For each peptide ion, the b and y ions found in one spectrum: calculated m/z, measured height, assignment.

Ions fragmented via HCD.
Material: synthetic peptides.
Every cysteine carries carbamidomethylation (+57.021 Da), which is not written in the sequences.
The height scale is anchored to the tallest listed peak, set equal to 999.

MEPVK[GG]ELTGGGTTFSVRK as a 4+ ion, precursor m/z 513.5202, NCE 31
147.113	210	y1
261.090	579	b2
303.214	50	y2
318.695	80	y5²⁺
369.219	120	y6²⁺
370.868	40	y11³⁺
402.282	70	y3
419.743	110	y7²⁺
448.253	120	y8²⁺
476.764	160	y9²⁺
489.314	310	y4
505.275	769	y10²⁺
532.290	150	y14³⁺
555.799	999	y11²⁺
597.664	589	y16³⁺
612.341	260	y12²⁺
636.383	350	y5
676.862	130	y13²⁺
737.430	320	y6
797.931	160	y14²⁺
828.392	80	b6
838.478	120	y7
952.521	90	y9
1009.543	120	y10

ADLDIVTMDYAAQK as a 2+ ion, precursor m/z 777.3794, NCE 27
147.113	260	y1
187.071	999	b2
275.171	240	y2
300.155	380	b3
346.208	100	y3
415.182	699	b4
417.246	80	y4
528.266	330	b5
580.309	140	y5
627.335	140	b6
695.336	200	y6
728.383	90	b7
826.376	290	y7
927.424	999	y8
1026.492	989	y9
1139.577	509	y10
1254.604	679	y11
1367.688	390	y12

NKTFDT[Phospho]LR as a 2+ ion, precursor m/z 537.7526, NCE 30
175.119	330	y1
243.145	659	b2
288.203	579	y2
344.193	300	b3
469.217	50	y3
491.261	40	b4
584.244	70	y4
606.288	90	b5
731.312	370	y5
832.360	999	y6

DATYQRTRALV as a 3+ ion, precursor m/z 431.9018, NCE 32
187.071	140	b2
288.119	20	b3
358.232	60	y6²⁺
422.262	320	y7²⁺
458.309	60	y4
503.793	629	y8²⁺
554.317	999	y9²⁺
559.356	70	y5
589.836	60	y10²⁺

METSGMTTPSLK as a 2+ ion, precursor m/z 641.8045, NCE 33
147.113	260	y1
260.197	120	y2
261.090	899	b2
347.229	40	y3
362.138	180	b3
444.282	999	y4
506.192	20	b5
511.763	30	y10²⁺
545.329	200	y5
646.377	410	y6
777.417	200	y7
834.439	559	y8
921.471	559	y9
1022.519	869	y10
1151.561	180	y11

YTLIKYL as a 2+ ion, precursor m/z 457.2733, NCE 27
132.102	150	y1
265.118	739	b2
295.165	140	y2
325.218	100	y5²⁺
378.202	40	b3
423.260	689	y3
491.286	40	b4
536.344	500	y4
619.381	170	b5
649.428	999	y5
750.476	559	y6
782.445	100	b6

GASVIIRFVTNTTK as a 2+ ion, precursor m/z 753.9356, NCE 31
129.066	70	b2
147.113	999	y1
216.098	549	b3
248.160	989	y2
315.166	430	b4
349.208	549	y3
428.250	200	b5
463.251	310	y4
540.314	60	y9²⁺
564.299	699	y5
596.856	190	y10²⁺
630.359	200	b12²⁺
646.390	70	y11²⁺
663.367	220	y6
689.906	390	y12²⁺
697.436	310	b7
810.436	200	y7
844.504	260	b8
943.572	869	b9
966.537	280	y8
1044.620	549	b10
1079.621	480	y9
1158.663	659	b11
1259.711	569	b12
1360.758	470	b13
1378.805	130	y12